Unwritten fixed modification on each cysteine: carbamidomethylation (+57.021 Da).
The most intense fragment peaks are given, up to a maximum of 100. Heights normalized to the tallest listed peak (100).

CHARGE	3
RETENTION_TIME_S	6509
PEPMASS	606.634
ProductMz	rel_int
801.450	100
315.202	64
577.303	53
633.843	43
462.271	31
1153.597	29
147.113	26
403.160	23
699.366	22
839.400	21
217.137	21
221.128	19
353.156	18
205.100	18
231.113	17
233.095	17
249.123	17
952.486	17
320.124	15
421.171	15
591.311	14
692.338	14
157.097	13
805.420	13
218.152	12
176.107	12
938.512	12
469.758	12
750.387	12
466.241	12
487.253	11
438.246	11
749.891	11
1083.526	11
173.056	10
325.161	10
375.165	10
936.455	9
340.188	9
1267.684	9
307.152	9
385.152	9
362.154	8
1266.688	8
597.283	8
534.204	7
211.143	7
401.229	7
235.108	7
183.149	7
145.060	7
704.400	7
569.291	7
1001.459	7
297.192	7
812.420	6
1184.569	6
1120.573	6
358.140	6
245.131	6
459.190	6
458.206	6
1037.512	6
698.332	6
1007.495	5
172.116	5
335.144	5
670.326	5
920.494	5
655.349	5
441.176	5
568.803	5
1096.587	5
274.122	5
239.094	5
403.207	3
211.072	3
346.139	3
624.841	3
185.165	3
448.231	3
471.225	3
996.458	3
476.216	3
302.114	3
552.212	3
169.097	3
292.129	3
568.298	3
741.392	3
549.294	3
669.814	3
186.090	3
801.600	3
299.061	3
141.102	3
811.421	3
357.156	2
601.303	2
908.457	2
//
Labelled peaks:
m/z 801.450: y7+
m/z 315.202: y3+
m/z 577.303: y11++
m/z 633.843: y12++
m/z 462.271: y4+
m/z 1153.597: y11+
m/z 147.113: y1+
m/z 403.160: b4-H2O+
m/z 699.366: y13++
m/z 217.137: MI-CO internal
m/z 221.128: FT-CO internal
m/z 353.156: GGTH internal
m/z 205.100: TM-CO internal
m/z 231.113: FT-H2O internal
m/z 233.095: TM internal
m/z 249.123: FT internal
m/z 320.124: b3+
m/z 421.171: b4+
m/z 591.311: y5+
m/z 218.152: y2+
m/z 938.512: y8+
m/z 469.758: y8++
m/z 750.387: y14++ M+1
m/z 487.253: PIEF internal
m/z 749.891: y14++
m/z 173.056: b2+
m/z 340.188: PIE internal
m/z 1267.684: y12+ M+1
m/z 1266.688: y12+
m/z 534.204: b5-H2O+
m/z 211.143: PI internal
m/z 401.229: y7++
m/z 183.149: PI-CO internal
m/z 145.060: a2+
m/z 704.400: y6+
m/z 297.192: y3-H2O+
m/z 245.131: MI internal
m/z 920.494: y8-H2O+
m/z 655.349: PIEFPA internal
m/z 1096.587: y10+
m/z 624.841: y12-H2O++
m/z 302.114: b3-H2O+
m/z 552.212: b5+
m/z 169.097: PA internal
m/z 292.129: a3+
m/z 568.298: y11-H2O++
m/z 669.814: b13-H2O++
m/z 141.102: PA-CO internal
Suggested sequence: GDFTMIGGTHPIEFPAK
ID confidence: almost certain
Could also be: none
Explained intensity: 69%
Bonds covered: 14 of 16
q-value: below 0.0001
Protein: YCE I like family protein (B9G79_09095, A0A1Z3N8E5)
Protein positions: 126-142
Protein's organism: Bdellovibrio bacteriovorus
Order not shown by the fragments: G1-D2, G8-T9

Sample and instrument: Conditions of this sample: organism: Bdellovibrio bacteriovorus; material: cells; extract: whole cell extract; method: Q Exactive, HCD, 120 min gradient. Digestion: trypsin. Fragmentation by HCD.